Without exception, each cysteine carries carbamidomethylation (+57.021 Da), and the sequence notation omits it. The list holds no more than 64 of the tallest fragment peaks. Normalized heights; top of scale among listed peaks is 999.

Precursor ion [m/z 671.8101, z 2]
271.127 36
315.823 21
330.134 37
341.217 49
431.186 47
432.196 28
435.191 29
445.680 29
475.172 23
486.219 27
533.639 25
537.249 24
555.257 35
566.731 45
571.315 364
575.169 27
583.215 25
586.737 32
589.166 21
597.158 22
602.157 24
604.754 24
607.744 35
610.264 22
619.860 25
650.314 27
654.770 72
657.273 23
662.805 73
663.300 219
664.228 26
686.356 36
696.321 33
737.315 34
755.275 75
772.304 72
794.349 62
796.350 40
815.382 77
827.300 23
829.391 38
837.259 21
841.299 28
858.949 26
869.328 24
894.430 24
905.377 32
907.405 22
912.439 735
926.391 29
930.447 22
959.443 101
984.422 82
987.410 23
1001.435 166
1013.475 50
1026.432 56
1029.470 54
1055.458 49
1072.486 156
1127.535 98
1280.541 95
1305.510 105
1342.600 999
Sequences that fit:
#1 TNNTPEDPPTTR, 99%
Formula: C54H87N17O23 | Error: -7.8 ppm | Explained intensity: 39% | Residues the ladder does not order: T1-N2, P8-R12
What each peak is: 330.134 -> b3; 431.186 -> b4; 555.257 -> y10-H2O²⁺; 571.315 -> y5; 657.273 -> b6; 662.805 -> precursor-H2O²⁺; 663.300 -> precursor-NH3²⁺; 686.356 -> y6; 755.275 -> b7-NH3; 772.304 -> b7; 815.382 -> y7; 894.430 -> y8-H2O; 912.439 -> y8; 1013.475 -> y9; 1127.535 -> y10

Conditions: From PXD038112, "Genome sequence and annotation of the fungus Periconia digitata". The sample material stems from Periconia digitata. The sample: strain: Y3 (CNCM I-4278); material: mycelium. Proteolytic enzyme: trypsin. The mass spectrometer used for acquisition was timsTOF Pro.